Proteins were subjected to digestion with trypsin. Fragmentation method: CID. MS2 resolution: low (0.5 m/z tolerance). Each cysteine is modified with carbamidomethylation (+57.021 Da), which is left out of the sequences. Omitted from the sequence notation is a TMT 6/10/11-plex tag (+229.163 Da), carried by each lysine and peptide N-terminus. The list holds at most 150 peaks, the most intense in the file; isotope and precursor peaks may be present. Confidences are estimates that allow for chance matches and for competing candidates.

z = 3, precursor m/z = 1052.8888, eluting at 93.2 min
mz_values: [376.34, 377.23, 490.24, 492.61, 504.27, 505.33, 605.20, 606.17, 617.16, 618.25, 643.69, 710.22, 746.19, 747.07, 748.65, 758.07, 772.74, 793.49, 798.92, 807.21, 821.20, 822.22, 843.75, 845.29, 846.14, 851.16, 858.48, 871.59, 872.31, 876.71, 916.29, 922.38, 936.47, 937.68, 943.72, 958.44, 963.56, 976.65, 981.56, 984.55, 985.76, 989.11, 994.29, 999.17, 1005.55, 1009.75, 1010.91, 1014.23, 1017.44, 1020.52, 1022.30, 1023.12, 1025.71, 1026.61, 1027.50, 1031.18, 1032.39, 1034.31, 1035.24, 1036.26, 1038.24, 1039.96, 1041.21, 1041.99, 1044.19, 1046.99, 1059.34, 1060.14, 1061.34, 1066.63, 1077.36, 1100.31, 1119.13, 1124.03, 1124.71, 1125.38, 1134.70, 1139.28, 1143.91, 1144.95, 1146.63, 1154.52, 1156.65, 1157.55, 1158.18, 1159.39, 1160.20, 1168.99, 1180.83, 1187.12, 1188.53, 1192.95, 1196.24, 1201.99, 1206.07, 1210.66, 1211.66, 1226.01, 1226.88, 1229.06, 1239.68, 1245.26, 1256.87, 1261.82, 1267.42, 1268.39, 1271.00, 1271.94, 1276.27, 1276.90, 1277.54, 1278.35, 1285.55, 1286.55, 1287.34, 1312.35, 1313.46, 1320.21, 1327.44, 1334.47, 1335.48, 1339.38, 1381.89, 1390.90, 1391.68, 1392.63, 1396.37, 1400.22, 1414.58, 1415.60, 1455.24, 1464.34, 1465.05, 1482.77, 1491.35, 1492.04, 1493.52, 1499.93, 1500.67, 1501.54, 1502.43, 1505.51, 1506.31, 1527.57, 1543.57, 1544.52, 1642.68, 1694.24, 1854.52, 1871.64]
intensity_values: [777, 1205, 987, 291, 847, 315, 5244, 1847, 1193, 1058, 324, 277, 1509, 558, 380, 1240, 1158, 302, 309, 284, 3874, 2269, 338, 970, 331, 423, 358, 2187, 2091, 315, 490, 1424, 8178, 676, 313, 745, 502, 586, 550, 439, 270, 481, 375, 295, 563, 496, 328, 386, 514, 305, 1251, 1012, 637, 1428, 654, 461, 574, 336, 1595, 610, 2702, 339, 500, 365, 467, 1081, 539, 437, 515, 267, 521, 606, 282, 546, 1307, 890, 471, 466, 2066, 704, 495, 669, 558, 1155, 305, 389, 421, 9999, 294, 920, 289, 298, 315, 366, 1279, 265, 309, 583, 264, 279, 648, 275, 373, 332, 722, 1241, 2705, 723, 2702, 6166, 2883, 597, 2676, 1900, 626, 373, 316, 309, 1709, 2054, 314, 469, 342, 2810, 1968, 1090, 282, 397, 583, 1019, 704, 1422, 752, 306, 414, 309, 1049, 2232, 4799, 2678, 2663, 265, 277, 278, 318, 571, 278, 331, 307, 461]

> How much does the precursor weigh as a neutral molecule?
Applying (m/z − 1.00728) × 3 yields 3155.645 Da.

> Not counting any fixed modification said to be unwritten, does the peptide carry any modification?
The answer is no.

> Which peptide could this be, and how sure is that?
{"FLDTDTICYRVEEPETLVELQK": "99%"}

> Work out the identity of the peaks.
377.23 -> b1, 490.24 -> b2, 504.27 -> y2, 505.33 -> y2 13C, 605.20 -> b3, 606.17 -> b3 13C, 617.16 -> y3, 746.19 -> y4, 747.07 -> y4 13C, 758.07 -> b10++, 772.74 -> y11++, 821.20 -> b5, 822.22 -> b5 13C, 845.29 -> y5, 846.14 -> y5 13C, 871.59 -> b12++, 922.38 -> b6, 936.47 -> b13++, 958.44 -> y6, 981.56 -> y14++, 1035.24 -> b7, 1036.26 -> b7 13C, 1046.99 -> precursor-H2O+++, 1059.34 -> y7, 1060.14 -> y7 13C, 1061.34 -> y15++, 1168.99 -> y17++, 1188.53 -> y8, 1206.07 -> b18++, 1226.01 -> y18++, 1271.00 -> b19++, 1276.90 -> y19++, 1285.55 -> y9, 1286.55 -> y9 13C, 1327.44 -> b20++, 1334.47 -> y20++, 1390.90 -> y21++ or b21++, 1414.58 -> y10, 1543.57 -> y11, 1642.68 -> y12, 1871.64 -> b13

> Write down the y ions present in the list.
y2, y3, y4, y5, y6, y7, y8, y9, y10, y11, y12, y14, y15, y17, y18, y19 and y20.

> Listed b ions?
b1, b2, b3, b5, b6, b7, b10, b12, b13, b18, b19 and b20.

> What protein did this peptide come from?
ATP synthase mitochondrial F1 complex assembly factor 2 (Atpaf2, Q91YY4), residues 134 to 155.

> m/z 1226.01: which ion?
m/z 1226.01 is assigned as y18++, that is, the last 18 residues (DTICYRVEEPETLVELQK), charge 2+.